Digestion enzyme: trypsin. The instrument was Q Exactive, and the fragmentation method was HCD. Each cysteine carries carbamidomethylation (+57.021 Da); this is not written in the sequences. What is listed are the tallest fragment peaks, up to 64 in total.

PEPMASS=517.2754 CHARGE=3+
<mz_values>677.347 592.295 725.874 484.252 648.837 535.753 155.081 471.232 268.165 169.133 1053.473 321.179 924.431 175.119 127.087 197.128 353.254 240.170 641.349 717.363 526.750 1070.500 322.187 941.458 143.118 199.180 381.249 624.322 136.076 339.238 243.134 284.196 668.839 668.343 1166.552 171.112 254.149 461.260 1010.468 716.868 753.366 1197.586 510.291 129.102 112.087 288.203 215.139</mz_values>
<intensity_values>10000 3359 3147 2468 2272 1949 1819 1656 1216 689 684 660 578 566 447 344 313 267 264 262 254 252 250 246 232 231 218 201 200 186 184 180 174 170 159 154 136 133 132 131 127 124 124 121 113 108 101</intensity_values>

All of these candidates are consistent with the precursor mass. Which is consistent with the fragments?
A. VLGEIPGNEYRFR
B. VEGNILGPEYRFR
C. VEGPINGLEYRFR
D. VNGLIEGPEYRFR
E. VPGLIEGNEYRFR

E, namely VPGLIEGNEYRFR.

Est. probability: 99%
Peak labels:
112.087: immonium R-NH3
127.087: internal PG-CO
136.076: immonium Y
143.118: internal GL-CO
155.081: internal PG
169.133: a2
171.112: internal GL
175.119: y1
197.128: b2
215.139: internal IE-CO
243.134: internal IE
254.149: b3
268.165: internal PGL
284.196: internal GLI
321.179: y4++
322.187: y2
381.249: internal PGLI
461.260: y3-NH3
471.232: y7++
484.252: y12+++
510.291: internal PGLIE
526.750: y8-H2O++
535.753: y8++
592.295: y9++
624.322: y4-NH3
641.349: y4
648.837: y10++
668.343: y11-H2O++
668.839: y11-NH3++
677.347: y11++
716.868: y12-H2O++
717.363: y12-NH3++
725.874: y12++
753.366: y5-NH3
924.431: y7-NH3
941.458: y7
1053.473: y8-NH3
1070.500: y8
1166.552: y9-NH3